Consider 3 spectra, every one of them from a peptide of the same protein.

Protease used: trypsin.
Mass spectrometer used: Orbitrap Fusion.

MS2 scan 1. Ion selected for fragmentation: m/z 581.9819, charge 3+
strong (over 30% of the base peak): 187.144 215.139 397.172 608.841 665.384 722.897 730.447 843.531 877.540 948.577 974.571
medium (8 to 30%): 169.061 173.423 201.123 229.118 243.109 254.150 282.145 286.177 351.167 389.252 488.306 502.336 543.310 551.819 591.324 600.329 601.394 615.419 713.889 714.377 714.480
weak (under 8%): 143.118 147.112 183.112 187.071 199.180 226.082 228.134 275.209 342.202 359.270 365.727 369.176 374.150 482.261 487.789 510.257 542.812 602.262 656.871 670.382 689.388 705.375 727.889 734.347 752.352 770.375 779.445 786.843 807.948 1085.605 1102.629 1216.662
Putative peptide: EGLDINQMLDILNKK, secure, 99%
Peak identities:
147.112: y1
169.061: b2-H2O
187.071: b2
201.123: internal-LD-CO
228.134: internal-IN
229.118: internal-LD
243.109: internal-NQ
275.209: y2
282.145: b3-H2O
342.202: internal-LDI
365.727: y6 2+
374.150: internal-NQM
389.252: y3
397.172: b4-H2O
487.789: y8 2+
502.336: y4
510.257: b5-H2O
542.812: y9-H2O 2+
543.310: y9-NH3 2+
551.819: y9 2+
600.329: y10-NH3 2+
608.841: y10 2+
615.419: y5
656.871: y11-NH3 2+
665.384: y11 2+
713.889: y12-H2O 2+
714.377: y12-NH3 2+
722.897: y12 2+
730.447: y6
752.352: b7-H2O
770.375: b7
779.445: y13 2+
807.948: y14 2+
843.531: y7
974.571: y8
1085.605: y9-NH3
1102.629: y9
Another precursor seems to contribute: TLAYLIEVLK [z=2] - b2 215.139, b3 286.177, y4 488.306, y5 601.394, y6 714.480, y7 877.540, y8 948.577

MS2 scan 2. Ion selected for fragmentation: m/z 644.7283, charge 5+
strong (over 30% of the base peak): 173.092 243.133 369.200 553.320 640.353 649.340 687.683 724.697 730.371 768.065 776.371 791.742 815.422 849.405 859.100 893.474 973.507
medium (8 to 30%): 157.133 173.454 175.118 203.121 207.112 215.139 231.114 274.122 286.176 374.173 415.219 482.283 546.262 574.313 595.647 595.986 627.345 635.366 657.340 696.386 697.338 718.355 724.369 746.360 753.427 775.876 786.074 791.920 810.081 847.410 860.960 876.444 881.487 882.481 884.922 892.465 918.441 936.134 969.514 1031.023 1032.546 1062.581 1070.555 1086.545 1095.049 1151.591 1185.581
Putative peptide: TAIEMVMAALQDPEHGVIKDTSEISAIGHR, secure, 99%
Peak identities:
173.092: b2
175.118: y1
203.121: internal-MV-CO
215.139: internal-IE-CO
231.114: internal-MV
243.133: internal-IE
274.122: internal-MAA
286.176: b3
369.200: y3
374.173: internal-IEM
415.219: b4
482.283: y4
546.262: b5
553.320: y5
640.353: y6
649.340: y18 3+
657.340: y12 2+
687.683: y19 3+
730.371: y20 3+
753.427: y7
768.065: y21 3+
776.371: b7
791.742: y22 3+
791.920: y15 2+
815.422: y23 3+
847.410: b8
859.100: y24 3+
882.481: y8
918.441: b9
969.514: y9
973.507: y18 2+
1031.023: y19 2+
1070.555: y10
1086.545: y20-NH3 2+
1095.049: y20 2+
1151.591: y21 2+
1185.581: y11

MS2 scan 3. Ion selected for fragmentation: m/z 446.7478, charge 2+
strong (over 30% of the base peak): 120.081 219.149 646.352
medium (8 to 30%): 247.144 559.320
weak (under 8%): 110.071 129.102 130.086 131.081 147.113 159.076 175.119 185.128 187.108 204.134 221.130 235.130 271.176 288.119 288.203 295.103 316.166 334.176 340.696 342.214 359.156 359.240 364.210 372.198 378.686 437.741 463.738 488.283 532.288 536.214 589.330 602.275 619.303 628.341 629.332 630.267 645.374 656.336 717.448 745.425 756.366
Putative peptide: FVSAEAIR, secure, 99%
Peak identities:
120.081: imm. F
131.081: internal-SA-CO
159.076: internal-SA
175.119: y1
185.128: internal-AI
187.108: internal-VS
219.149: a2
247.144: b2
271.176: y2-NH3
288.119: internal-SAE
288.203: y2
316.166: b3-H2O
334.176: b3
342.214: y3-NH3
359.156: internal-SAEA
359.240: y3
364.210: y7-H2O 2+
437.741: parent-H2O 2+
488.283: y4
559.320: y5
628.341: y6-H2O
646.352: y6
745.425: y7

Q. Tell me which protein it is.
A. butyrate kinase (ackA, C0D054, [Clostridium] asparagiforme).

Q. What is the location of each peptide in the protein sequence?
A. TAIEMVMAALQDPEHGVIKDTSEISAIGHR (62-91), FVSAEAIR (186-193), EGLDINQMLDILNKK (257-271).

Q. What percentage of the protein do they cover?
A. Coverage 14% (53/383 residues).